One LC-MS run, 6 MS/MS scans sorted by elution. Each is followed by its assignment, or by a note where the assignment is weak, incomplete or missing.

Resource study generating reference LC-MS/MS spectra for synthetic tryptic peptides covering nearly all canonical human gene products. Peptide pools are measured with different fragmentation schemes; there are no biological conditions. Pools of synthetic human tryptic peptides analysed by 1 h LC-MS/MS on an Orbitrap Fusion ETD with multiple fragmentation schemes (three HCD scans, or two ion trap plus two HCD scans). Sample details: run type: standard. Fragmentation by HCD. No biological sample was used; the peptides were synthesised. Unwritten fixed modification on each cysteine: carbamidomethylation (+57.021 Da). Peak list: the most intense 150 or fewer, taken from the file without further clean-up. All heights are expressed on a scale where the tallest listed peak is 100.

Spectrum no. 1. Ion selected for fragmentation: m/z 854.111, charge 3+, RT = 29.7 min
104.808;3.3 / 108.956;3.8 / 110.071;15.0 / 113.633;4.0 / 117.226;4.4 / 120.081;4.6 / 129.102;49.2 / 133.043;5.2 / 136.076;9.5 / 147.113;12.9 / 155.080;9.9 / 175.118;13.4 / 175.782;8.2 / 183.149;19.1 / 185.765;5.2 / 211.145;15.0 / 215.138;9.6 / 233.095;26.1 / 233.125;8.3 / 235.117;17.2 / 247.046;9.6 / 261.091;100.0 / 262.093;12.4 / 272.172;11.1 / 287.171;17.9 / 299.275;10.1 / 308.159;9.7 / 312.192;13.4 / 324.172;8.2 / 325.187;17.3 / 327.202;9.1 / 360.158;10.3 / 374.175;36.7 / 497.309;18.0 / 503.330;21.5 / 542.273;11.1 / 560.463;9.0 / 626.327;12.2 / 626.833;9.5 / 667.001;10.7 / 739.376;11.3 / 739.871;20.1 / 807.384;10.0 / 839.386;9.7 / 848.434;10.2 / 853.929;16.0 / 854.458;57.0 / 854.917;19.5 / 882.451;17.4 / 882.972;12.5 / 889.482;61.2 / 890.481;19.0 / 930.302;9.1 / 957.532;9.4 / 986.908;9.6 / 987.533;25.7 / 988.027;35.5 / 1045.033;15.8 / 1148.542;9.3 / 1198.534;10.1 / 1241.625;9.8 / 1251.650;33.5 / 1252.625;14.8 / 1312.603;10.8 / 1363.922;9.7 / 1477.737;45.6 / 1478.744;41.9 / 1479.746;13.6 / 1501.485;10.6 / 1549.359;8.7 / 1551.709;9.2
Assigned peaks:
y(1) +R	175.118
y(4) +KVT	503.330
y(8)	889.482
y(11) +PHQ	1251.650
y(11)^2	626.327
y(13) +PE	1477.737
y(13)^2	739.376
y(16)^2 +TGK	882.451
y(18)^2 +PI	987.533
b(2) +ME	261.091
b(3) +I	374.175
a(2)	233.095
precursor-NH3^3	848.434
int PI-CO	183.149
int PI	211.145
int IT	215.138
int PH	235.117
int TGK	287.171
int PIT	312.192
int NPI	325.187
int IVN	327.202
int PITGK	497.309
Imm-H	110.071
b(2) M+1	262.093
y(11)^2 M+1	626.833
y(13)^2 M+1	739.871
y(8) M+1	890.481
y(18)^2 M+1	988.027
y(13) M+1	1478.744
y(13) M+2	1479.746
Interpretation: MEIVNPITGKPEPHQPSSDKVTR (90%)

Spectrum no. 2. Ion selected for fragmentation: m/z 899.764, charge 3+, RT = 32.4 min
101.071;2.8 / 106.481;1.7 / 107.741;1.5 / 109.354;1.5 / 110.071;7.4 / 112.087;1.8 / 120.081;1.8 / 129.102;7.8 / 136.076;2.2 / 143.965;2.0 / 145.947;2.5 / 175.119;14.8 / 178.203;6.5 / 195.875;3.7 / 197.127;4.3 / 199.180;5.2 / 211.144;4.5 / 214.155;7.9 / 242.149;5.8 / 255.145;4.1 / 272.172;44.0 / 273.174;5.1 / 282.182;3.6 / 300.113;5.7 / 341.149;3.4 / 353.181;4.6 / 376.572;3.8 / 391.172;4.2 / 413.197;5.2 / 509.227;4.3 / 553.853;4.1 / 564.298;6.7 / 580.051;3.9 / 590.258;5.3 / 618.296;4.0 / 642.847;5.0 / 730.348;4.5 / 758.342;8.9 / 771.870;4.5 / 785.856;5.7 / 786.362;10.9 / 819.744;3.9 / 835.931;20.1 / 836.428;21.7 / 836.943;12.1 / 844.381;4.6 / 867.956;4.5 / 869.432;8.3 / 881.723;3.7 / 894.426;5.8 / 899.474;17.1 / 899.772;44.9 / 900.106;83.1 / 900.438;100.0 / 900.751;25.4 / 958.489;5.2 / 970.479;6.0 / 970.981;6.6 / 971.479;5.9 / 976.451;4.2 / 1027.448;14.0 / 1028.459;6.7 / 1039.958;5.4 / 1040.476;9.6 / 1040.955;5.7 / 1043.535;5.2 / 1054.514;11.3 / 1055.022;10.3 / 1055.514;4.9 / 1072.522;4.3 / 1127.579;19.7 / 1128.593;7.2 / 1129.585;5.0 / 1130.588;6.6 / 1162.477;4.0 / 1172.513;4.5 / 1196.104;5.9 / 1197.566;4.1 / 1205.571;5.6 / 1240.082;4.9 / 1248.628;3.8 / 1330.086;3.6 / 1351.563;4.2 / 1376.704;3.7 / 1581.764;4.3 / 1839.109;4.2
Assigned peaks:
y(1) +R	175.119
y(10)	1127.579
y(10)^2	564.298
y(14)^2	835.931
y(17)^2 +PGD	970.479
y(19)^2 +PA	1054.514
b(4)	590.258
b(6) +PA	758.342
b(9) +PGD	1027.448
b(13)^2	785.856
b(18)^2	1039.958
b(2)-NH3	300.113
b(3)-NH3	413.197
a(6)	730.348
Imm-Q	101.071
Imm-R-NH3	112.087
Imm-F	120.081
y(14)^2 M+1	836.428
y(17)^2 M+1	970.981
y(17)^2 M+2	971.479
b(9) M+1	1028.459
y(19)^2 M+1	1055.022
Interpretation: CRLCPAPGDCQVRPPGEQPFLSR (90%)

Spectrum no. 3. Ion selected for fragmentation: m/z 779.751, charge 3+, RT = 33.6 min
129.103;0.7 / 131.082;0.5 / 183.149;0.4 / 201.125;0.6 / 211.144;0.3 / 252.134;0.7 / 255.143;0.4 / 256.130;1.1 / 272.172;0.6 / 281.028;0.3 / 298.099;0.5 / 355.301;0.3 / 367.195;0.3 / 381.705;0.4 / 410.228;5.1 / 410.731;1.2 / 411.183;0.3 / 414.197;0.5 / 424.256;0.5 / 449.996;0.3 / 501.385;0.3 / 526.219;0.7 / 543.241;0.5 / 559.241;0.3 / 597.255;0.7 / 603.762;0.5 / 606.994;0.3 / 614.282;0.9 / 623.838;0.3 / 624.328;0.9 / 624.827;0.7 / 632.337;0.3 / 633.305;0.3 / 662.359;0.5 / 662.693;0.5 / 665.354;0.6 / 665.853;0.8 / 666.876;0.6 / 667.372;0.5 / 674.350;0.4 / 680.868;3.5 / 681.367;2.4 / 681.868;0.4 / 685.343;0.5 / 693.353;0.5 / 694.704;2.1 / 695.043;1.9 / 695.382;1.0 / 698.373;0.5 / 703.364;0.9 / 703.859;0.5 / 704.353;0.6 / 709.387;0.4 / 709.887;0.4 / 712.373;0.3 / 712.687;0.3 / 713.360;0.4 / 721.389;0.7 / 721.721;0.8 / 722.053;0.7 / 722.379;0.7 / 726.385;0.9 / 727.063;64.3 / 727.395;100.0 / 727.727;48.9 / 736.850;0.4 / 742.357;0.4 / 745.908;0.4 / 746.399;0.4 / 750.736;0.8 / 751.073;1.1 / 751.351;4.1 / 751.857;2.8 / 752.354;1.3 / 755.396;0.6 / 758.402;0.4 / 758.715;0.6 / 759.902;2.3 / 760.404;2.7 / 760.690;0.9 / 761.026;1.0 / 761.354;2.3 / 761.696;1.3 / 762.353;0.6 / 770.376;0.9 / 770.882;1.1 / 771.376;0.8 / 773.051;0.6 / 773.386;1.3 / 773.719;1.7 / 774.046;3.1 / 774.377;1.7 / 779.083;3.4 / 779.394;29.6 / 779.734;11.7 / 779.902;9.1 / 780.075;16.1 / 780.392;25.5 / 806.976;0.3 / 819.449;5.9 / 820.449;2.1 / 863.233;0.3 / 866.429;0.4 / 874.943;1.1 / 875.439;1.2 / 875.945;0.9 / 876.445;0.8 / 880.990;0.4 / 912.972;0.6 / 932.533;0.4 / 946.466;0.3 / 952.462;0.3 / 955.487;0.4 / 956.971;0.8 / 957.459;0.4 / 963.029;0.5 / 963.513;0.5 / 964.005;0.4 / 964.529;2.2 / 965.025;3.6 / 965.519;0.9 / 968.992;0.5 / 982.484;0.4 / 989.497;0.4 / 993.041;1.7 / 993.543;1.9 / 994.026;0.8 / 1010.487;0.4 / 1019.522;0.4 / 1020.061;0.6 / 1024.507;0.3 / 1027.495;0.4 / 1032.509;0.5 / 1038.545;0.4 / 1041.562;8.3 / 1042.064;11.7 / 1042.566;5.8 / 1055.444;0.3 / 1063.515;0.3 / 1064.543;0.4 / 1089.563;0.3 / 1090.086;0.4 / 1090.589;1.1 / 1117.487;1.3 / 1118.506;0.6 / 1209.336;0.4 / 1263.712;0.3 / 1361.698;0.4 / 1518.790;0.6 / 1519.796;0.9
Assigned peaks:
y(2) +PR	272.172
y(8)	819.449
y(8)^2	410.228
y(9) +L	932.533
y(14)^2	709.387
y(18)^2	964.529
y(19)^2 +G	993.041
y(20)^2 +P	1041.562
y(21)^2 +P	1090.086
y(21)^3	727.063
b(3) +SAP	256.130
b(14)^2	703.364
b(15) +L	1518.790
b(15)^2	759.902
y(2)-NH3	255.143
a(2)	131.082
y(8)^2 M+1	410.731
b(14)^2 M+1	703.859
y(14)^2 M+1	709.887
y(21)^3 M+1	727.395
y(21)^3 M+2	727.727
b(15)^2 M+1	760.404
y(8) M+1	820.449
y(18)^2 M+1	965.025
y(18)^2 M+2	965.519
y(19)^2 M+1	993.543
y(20)^2 M+1	1042.064
y(20)^2 M+2	1042.566
b(15) M+1	1519.796
Interpretation: SAPPGPAWRPPGPHLPPAPGQPR (60%)

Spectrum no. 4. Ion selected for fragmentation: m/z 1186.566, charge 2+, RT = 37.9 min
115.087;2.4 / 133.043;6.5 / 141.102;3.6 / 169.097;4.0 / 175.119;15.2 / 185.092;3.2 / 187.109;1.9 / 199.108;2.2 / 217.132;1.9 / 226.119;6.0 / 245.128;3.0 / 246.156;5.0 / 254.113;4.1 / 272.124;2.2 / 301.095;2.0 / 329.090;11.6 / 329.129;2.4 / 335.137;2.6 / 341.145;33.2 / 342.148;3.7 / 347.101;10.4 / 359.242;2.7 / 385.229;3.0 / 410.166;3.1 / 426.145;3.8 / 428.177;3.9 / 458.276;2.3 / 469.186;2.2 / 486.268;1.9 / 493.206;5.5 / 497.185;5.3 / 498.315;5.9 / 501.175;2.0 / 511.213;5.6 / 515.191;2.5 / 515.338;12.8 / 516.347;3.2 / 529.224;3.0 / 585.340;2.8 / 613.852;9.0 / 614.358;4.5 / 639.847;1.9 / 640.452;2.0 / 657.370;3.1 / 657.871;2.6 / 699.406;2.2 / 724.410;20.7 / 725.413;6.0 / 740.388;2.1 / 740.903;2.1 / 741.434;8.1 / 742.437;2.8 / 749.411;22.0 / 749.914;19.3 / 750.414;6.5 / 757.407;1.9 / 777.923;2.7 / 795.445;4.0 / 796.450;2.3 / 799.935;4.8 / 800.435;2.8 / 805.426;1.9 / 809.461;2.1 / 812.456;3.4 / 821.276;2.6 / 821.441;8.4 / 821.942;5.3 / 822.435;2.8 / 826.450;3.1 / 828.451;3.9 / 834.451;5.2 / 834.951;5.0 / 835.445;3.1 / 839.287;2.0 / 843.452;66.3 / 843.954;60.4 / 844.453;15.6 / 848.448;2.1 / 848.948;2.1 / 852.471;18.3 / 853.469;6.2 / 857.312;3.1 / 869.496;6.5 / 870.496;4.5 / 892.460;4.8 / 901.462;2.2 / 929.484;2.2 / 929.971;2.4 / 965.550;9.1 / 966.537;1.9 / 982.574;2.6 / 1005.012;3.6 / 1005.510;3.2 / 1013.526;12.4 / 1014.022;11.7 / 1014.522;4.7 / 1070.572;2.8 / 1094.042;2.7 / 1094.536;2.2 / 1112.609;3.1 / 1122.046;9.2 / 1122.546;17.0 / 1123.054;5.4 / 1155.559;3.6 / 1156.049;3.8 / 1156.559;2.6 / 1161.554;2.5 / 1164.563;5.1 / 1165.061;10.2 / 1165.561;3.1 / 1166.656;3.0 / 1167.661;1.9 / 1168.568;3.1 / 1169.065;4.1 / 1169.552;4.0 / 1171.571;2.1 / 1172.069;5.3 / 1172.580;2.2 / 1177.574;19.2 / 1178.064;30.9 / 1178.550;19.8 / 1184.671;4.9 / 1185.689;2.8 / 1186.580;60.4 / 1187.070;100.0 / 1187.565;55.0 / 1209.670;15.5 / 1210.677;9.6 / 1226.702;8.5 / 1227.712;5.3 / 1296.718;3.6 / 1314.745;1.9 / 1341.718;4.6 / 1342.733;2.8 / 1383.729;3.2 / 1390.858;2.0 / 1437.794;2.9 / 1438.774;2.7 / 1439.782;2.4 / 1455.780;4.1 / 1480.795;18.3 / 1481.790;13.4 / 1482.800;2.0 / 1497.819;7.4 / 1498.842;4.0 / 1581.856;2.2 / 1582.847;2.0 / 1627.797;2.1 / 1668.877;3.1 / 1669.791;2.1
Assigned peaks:
y(1) +R	175.119
y(2) +A	246.156
y(4) +LR	515.338
y(6) +PE	741.434
y(8) +GA	869.496
y(9) +L	982.574
y(11) +PF	1226.702
y(11)^2	613.852
y(12)^2 +S	657.370
y(14) +PS	1497.819
y(14)^2	749.411
y(15)^2 +T	799.935
y(16)^2 +S	843.452
y(18)^2 +GD	929.484
y(20)^2 +PA	1013.526
y(22)^2 +GC	1122.046
b(3) +EGC	347.101
b(5) +PA	515.191
y(3)-NH3	385.229
y(4)-NH3	498.315
y(6)-NH3	724.410
y(7)-NH3	795.445
y(8)-NH3	852.471
y(9)-NH3	965.550
y(10)-NH3	1112.609
y(11)-NH3	1209.670
y(12)-NH3	1296.718
y(13)-NH3	1383.729
y(14)-NH3	1480.795
y(14)-NH3^2	740.903
y(15)-NH3	1581.856
y(16)-NH3	1668.877
y(16)-H2O^2	834.451
y(17)-NH3^2	892.460
y(20)-NH3^2	1005.012
b(3)-H2O	329.090
b(4)-H2O	426.145
b(5)-H2O	497.185
b(9)-H2O	857.312
precursor-H2O^2	1177.574
precursor-NH3^2	1178.064
int PA-CO	141.102
int PA	169.097
int PS	185.092
int TP	199.108
int PF-CO	217.132
int PAG	226.119
int PF	245.128
int PSS-H2O	254.113
int PSS	272.124
int CPA	329.129
int PAGD	341.145
int PAGDS	428.177
int PFLGA	486.268
int PAGDST	529.224
Imm-C(cam)	133.043
int PAGD M+1	342.148
y(11)^2 M+1	614.358
y(12)^2 M+1	657.871
y(6)-NH3 M+1	725.413
y(6) M+1	742.437
y(14)^2 M+1	749.914
y(14)^2 M+2	750.414
y(7)-NH3 M+1	796.450
y(15)^2 M+1	800.435
y(16)-H2O^2 M+1	834.951
y(16)^2 M+1	843.954
y(16)^2 M+2	844.453
y(8)-NH3 M+1	853.469
y(8) M+1	870.496
y(20)-NH3^2 M+1	1005.510
y(20)^2 M+1	1014.022
y(20)^2 M+2	1014.522
y(22)^2 M+1	1122.546
y(22)^2 M+2	1123.054
y(11)-NH3 M+1	1210.677
y(11) M+1	1227.712
y(14)-NH3 M+1	1481.790
y(14)-NH3 M+2	1482.800
y(15)-NH3 M+1	1582.847
Interpretation: EGCPAGDSTPSSPFLGAPELRAR (99%)

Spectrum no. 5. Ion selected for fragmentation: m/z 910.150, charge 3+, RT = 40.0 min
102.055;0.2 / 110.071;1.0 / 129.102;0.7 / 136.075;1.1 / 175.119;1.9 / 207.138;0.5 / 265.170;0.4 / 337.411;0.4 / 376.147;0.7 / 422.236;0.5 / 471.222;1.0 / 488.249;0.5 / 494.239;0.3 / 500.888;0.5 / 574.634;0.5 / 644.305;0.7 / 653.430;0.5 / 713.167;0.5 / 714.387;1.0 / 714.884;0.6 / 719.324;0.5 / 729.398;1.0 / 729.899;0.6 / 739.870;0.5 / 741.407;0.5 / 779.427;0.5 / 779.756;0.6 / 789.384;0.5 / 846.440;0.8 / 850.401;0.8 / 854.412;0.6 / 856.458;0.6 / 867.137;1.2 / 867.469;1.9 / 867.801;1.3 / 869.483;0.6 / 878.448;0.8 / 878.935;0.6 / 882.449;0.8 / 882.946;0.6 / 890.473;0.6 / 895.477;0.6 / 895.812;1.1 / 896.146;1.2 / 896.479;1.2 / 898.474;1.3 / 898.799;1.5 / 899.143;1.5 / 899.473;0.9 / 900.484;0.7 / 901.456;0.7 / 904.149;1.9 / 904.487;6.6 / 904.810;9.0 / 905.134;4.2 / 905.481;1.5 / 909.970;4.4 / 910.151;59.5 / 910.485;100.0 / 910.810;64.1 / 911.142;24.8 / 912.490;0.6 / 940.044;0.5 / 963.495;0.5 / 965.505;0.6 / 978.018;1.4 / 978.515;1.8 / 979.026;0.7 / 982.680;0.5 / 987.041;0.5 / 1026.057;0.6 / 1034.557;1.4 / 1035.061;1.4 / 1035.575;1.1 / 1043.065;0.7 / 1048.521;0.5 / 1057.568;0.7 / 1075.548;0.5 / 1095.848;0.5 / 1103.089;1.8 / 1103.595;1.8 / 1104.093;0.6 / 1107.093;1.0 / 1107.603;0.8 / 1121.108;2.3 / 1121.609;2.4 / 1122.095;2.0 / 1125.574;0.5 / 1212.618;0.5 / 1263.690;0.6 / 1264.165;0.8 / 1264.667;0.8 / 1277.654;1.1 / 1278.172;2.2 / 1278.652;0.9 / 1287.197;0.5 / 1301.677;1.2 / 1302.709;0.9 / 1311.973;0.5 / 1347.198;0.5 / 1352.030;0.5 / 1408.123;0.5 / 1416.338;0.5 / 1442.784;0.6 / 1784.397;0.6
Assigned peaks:
y(1) +R	175.119
y(4) +PSE	488.249
y(7) +YAQ	850.401
y(8) +L	963.495
y(12)	1301.677
y(13)^2 +R	729.398
y(18)^2	1043.065
y(22)^3	867.137
b(5)	644.305
b(11)^2	714.387
b(19)^2	1121.108
b(22)^2 +PSE	1277.654
y(4)-NH3	471.222
y(16)-NH3^2	912.490
y(17)-NH3^2	978.018
y(18)-NH3^2	1034.557
y(19)-NH3^2	1103.089
b(3)-H2O	376.147
a(1)	102.055
precursor-H2O^3	904.149
precursor-NH3^3	904.487
precursor^3	910.151
Imm-H	110.071
Imm-Y	136.075
b(11)^2 M+1	714.884
y(13)^2 M+1	729.899
y(22)^3 M+1	867.469
y(22)^3 M+2	867.801
precursor^3 M+1	910.485
y(17)-NH3^2 M+1	978.515
y(18)-NH3^2 M+1	1035.061
y(19)-NH3^2 M+1	1103.595
y(19)-NH3^2 M+2	1104.093
b(19)^2 M+1	1121.609
Interpretation: ETYLHIMLNRRPAAVLYAQPSER (90%)

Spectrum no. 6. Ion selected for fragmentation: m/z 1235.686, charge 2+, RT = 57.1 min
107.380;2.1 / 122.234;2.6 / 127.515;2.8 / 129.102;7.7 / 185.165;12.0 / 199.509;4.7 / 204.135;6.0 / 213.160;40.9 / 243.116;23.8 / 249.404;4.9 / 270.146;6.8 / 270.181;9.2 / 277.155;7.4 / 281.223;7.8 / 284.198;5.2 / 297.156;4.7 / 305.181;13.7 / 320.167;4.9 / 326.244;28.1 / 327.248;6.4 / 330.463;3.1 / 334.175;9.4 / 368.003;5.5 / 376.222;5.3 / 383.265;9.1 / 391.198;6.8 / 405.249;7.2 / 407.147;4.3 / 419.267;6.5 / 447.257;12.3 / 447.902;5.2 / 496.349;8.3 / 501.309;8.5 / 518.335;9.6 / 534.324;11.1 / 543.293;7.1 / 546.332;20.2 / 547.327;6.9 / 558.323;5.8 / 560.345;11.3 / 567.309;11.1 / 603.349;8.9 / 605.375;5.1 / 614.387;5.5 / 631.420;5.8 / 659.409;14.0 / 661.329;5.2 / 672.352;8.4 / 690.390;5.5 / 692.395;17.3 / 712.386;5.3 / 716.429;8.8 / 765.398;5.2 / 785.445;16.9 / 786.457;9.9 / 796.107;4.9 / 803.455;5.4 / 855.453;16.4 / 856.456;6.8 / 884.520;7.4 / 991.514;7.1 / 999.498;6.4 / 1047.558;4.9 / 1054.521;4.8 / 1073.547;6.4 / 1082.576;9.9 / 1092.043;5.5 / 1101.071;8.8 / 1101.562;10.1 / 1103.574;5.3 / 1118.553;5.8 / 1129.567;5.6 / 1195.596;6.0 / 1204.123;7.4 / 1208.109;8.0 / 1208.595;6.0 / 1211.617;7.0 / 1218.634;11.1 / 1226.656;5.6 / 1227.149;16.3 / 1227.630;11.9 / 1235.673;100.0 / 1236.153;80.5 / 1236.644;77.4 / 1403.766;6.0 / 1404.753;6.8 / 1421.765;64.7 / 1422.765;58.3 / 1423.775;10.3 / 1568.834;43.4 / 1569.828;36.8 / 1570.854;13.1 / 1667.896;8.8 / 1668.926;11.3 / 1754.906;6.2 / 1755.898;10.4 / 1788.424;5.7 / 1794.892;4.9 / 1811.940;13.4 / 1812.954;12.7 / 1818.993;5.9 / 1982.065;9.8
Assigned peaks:
y(2) +GK	204.135
y(3) +T	305.181
y(5) +TK	534.324
y(7) +SA	692.395
y(8) +Y	855.453
y(10) +NI	1082.576
y(11) +E	1211.617
y(13) +PI	1421.765
y(14) +F	1568.834
y(15) +V	1667.896
y(16) +S	1754.906
y(17) +G	1811.940
y(19) +GL	1982.065
y(19)^2	991.514
b(2) +VL	213.160
b(3) +L	326.244
b(5) +YG	546.332
b(6) +L	659.409
b(7) +G	716.429
b(8) +S	803.455
y(1)-H2O	129.102
y(13)-H2O	1403.766
y(13)-NH3	1404.753
y(17)-NH3	1794.892
b(8)-H2O	785.445
b(9)-H2O	884.520
a(2)	185.165
a(5)	518.335
a(6)	631.420
precursor-H2O^2	1226.656
precursor-NH3^2	1227.149
precursor^2	1235.673
int LY	277.155
int LYG	334.175
int NIY	391.198
int LLYG	447.257
int PIENI	567.309
b(3) M+1	327.248
y(8) M+1	856.456
y(13) M+1	1422.765
y(13) M+2	1423.775
y(14) M+1	1569.828
y(16) M+1	1755.898
y(17) M+1	1812.954
Interpretation: VLLYGLGSVFPIENIYSATKTGK (99%)